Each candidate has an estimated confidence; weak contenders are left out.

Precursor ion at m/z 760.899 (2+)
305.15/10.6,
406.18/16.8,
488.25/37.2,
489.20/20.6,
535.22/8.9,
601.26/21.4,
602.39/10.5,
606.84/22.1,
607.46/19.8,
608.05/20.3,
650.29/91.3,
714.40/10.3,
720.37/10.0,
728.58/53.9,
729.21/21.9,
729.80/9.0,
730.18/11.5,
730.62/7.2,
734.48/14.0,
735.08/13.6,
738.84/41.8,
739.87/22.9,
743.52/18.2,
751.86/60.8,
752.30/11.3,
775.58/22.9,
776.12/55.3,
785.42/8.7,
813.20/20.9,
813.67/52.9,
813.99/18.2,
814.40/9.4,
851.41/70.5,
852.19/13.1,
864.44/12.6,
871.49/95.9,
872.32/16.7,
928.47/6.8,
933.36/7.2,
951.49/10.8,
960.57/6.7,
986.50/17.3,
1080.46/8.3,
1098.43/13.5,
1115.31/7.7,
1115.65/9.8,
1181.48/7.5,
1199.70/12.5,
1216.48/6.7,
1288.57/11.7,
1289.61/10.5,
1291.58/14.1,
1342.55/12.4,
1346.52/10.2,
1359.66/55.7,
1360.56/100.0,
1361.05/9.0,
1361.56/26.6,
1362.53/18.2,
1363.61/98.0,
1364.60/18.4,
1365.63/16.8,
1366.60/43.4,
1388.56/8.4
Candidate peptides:
#1 [TMTpro]-TEDLTSFTFR (0.99)
PTMs: a TMTpro tag on the N-terminus
Molecular formula: C62[13C]7H106N14[15N]2O22
Monoisotopic mass: 1519.7843 Da
Explained intensity: 26%
Backbone bonds with an ion: 7 of 9
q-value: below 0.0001
Protein: Lipoprotein (KY5_4783, A0A291QDL8)
Position in protein: 54-63
Observed mass: 1519.783 Da
Peak identities: 871.49 (y7) | 986.50 (y8) | 1115.65 (y9) | 406.18 (b1) | 535.22 (b2) | 650.29 (b3) | 864.44 (b5) | 951.49 (b6) | 1199.70 (b8) | 1346.52 (b9) | 305.15 (y2-NH3) | 933.36 (b6-H2O) | 1080.46 (b7-H2O) | 1181.48 (b8-H2O) | 1098.43 (b7 or y9-NH3) | 751.86 (parent-H2O 2+) | 872.32 (y7 M+1)

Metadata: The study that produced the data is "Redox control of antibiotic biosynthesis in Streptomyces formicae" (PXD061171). The sample derives from Streptomyces formicae. Sample details: material: whole-cell biomass; medium: SFM agar; time: 5 days growth. enzyme=trypsin. The peptide ions were fragmented by CID; the mass spectrometer was Orbitrap Eclipse. The fragment scans are low resolution (about ±0.5 m/z).